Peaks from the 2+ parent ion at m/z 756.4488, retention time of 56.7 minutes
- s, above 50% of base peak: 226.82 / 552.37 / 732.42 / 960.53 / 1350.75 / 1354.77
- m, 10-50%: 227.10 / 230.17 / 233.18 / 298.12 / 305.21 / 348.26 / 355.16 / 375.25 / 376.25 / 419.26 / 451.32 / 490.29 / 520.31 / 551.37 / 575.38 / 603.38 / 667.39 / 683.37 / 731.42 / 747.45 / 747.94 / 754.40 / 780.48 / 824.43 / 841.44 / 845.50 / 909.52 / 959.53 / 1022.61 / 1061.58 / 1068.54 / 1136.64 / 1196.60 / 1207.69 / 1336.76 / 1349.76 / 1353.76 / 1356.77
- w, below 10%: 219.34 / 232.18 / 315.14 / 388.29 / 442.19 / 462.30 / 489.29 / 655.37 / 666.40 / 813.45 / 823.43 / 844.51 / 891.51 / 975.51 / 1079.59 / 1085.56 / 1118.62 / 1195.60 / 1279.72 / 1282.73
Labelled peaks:
y1+ +K[TMTpro]	451.32
y2+ +T	552.37
y3+ +D	667.39
y4+ +I	780.48
y5+ +E	909.52
y6+ +I	1022.61
y7+ +N	1136.64
b1+ +[TMTpro]-A	376.25
b2+ +N	490.29
b3+ +I	603.38
b4+ +E	732.42
b5+ +I	845.50
b6+ +D	960.53
b7+ +T	1061.58
y5-H2O+	891.51
a1+	348.26
a2+	462.30
a3+	575.38
precursor-H2O++	747.45
precursor-NH3++	747.94
whole tag	305.21
Peptide: [TMTpro]-ANIEIDTK[TMTpro]
Certainty: almost certain
Elemental formula: C54[13C]14H116N12[15N]4O21 | Precursor error: -1.4 ppm | Intensity explained: 45% | Bonds covered: 7 of 7 | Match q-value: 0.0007 | Protein's organism: Bdellovibrio bacteriovorus | Neutral mass: 1510.883 Da | Order not fixed by the main ion series: none

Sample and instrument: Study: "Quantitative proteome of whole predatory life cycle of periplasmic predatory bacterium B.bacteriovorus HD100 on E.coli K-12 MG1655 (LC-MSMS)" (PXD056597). Source species: Bdellovibrio bacteriovorus HD100. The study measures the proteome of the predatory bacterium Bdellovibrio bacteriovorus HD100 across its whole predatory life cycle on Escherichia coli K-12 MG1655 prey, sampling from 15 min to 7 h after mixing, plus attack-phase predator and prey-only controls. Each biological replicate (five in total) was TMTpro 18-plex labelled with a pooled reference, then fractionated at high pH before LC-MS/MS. The sample: strain: HD100 and K-12 MG1655; material: cell pellet; genotype: wild type; medium: Ca/HEPES buffer. Cleavage enzyme: trypsin. Mass spectrometer: Orbitrap Fusion Lumos.